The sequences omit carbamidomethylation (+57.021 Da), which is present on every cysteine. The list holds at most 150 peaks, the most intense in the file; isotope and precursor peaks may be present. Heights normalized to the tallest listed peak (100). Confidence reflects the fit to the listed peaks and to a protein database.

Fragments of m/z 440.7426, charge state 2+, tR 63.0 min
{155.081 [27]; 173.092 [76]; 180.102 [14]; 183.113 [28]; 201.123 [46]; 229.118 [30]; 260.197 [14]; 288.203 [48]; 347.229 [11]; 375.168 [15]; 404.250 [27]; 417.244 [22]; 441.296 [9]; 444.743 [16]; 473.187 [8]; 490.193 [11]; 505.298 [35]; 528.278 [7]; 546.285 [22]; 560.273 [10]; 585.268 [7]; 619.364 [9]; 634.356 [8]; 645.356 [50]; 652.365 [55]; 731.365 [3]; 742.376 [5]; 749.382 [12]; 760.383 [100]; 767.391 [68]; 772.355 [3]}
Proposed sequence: IDFTGSLK
Reliability: secure, 99%
Formula: C40H65N9O13 | Bonds covered: 6 of 7 | Residues whose order the peaks leave open: L7-K8
Marked peaks:
a2	201.12
b2	229.12
y2	260.20
y3	347.23
y4	404.25
y5	505.30
y6-H2O	634.36
y6	652.37
y7-H2O	749.38
y7	767.39
Probably mixed in: AEVMKDVEELR [z=3] - y2 288.20, y3 417.24, y4 546.29, y5 645.36, y6 760.38

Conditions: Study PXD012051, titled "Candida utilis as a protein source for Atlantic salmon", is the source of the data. The material is from Salmo salar. Plasma diluted to 40 µg protein, in-solution trypsin digestion, ZipTip C18 cleanup; nanoLC on 50 cm Acclaim PepMap C18 coupled to Q Exactive, DDA top-10 HCD, label-free MS1 quantification with MaxQuant. Conditions of this sample: material: blood plasma. The protease here was trypsin. Acquisition was done on Q Exactive.